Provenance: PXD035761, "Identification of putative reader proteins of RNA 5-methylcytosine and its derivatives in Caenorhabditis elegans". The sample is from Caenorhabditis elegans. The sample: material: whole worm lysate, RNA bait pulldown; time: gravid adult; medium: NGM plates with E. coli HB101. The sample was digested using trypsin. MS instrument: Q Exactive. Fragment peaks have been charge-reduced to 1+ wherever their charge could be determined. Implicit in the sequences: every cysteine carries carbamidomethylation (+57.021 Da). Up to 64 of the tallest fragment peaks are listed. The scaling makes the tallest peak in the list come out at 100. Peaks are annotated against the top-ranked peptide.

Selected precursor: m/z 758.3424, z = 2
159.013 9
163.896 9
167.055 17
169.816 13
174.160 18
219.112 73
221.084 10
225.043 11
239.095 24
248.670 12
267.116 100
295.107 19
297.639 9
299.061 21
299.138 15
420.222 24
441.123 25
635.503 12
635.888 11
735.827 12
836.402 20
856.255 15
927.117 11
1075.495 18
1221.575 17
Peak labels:
420.222  y3 +SWK
836.402  y7
1221.575  y10 +EQQ
295.107  b2 +YM
1075.495  y9-NH3
267.116  a2
Match: YMEQQDSTLSWK, 90%
Modifications: none | Formula: C66H98N16O23S | Theoretical neutral mass: 1514.6711 Da | Precursor mass error: -0.6 ppm | Intensity explained: 38% | Protein: AP-3 complex subunit delta (apd-3, O16637) | Position in protein: 758-769 | Order taken from the database: Y1-M2, E3-Q5, D6-L9, S10-K12